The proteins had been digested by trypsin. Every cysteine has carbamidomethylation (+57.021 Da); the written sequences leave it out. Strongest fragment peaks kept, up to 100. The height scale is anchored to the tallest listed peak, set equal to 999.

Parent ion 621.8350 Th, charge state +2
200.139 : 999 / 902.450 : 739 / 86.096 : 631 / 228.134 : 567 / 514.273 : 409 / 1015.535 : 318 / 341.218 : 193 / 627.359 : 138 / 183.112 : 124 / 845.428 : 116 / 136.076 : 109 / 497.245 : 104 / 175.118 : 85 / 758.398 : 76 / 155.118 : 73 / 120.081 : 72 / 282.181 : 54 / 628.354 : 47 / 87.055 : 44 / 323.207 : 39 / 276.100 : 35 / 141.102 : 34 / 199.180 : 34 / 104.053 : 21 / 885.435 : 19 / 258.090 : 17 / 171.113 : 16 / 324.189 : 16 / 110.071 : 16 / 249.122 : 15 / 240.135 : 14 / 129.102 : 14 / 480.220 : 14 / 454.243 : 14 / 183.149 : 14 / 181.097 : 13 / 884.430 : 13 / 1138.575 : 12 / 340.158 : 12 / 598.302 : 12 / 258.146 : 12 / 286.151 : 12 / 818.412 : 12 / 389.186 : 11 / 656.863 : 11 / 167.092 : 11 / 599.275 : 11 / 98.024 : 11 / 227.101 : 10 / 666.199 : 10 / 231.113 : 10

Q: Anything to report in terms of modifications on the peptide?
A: No reportable modification.

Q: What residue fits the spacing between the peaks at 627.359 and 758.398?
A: The gap is 131.039, which matches methionine (M), residue mass 131.040.

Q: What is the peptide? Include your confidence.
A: NLIGSMLPNQR
Est. probability: 99%

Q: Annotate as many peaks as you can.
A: Imm-L/I 86.096, a1 87.055, Imm-M 104.053, internal IG 171.113, y1 175.118, a2 200.139, b2 228.134, internal IGS-H2O 240.135, internal GSM-H2O 258.090, internal IGS 258.146, internal GSM 276.100, y2-NH3 286.151, b3-H2O 323.207, b3-NH3 324.189, b3 341.218, internal IGSM 389.186, y4-NH3 497.245, y4 514.273, b6-H2O 598.302, y5 627.359, y6 758.398, y7 845.428, y8 902.450, y9 1015.535

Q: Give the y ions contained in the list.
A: y1, y4, y5, y6, y7, y8 and y9.